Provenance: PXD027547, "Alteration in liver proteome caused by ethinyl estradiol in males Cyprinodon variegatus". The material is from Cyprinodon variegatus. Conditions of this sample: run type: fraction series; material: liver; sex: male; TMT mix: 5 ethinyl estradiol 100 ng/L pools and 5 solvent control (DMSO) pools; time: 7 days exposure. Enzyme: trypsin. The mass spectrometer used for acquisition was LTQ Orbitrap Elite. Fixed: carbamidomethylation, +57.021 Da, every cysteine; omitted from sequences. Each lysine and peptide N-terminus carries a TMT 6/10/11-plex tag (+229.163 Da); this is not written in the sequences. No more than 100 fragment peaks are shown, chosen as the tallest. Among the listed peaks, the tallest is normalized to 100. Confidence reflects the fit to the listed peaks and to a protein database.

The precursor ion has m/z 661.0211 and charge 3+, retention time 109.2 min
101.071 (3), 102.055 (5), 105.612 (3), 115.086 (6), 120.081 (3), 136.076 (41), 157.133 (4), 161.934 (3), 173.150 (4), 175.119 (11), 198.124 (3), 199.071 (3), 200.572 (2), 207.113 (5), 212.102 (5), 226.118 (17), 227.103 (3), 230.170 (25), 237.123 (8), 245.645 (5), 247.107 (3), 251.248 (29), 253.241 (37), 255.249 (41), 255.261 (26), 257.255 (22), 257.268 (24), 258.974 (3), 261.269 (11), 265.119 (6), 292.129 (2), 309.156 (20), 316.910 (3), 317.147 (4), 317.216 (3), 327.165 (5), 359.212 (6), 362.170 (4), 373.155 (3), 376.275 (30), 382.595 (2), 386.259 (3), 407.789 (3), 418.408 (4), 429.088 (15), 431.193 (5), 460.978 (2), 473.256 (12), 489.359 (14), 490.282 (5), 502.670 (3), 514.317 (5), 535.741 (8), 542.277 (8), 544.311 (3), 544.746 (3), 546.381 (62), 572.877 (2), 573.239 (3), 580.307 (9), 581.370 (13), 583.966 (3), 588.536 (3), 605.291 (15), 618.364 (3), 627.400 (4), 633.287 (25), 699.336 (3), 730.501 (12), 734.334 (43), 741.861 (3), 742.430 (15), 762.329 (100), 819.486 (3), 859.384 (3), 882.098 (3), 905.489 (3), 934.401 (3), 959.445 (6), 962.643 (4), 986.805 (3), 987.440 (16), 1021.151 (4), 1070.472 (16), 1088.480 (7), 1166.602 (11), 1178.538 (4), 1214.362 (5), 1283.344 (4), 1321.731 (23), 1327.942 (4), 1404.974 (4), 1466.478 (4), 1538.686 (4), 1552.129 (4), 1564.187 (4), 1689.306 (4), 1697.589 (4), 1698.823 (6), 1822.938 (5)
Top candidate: ENCEPQTYAIGLK
Estimated confidence: 99%
PTMs: only the fixed ones
Chemical formula: C81[13C]8H143N19[15N]2O27S
Monoisotopic mass: 1980.0392 Da
Precursor error: +1.1 ppm
Intensity explained: 46%
Bond coverage: 11 of 12
Ions assigned: imm Q at 101.071; imm E at 102.055; imm Y at 136.076; intact tag at 230.170; internal-PQT-18 at 309.156; internal-PQT at 327.165; b1 at 359.212; y1 at 376.275; b2 at 473.256; y2 at 489.359; y3 at 546.381; a3 at 605.291; b3 at 633.287; y5 at 730.501; a4 at 734.334; b4 at 762.329; b5 at 859.384; a6 at 959.445; b6 at 987.440; b7-18 at 1070.472; b7 at 1088.480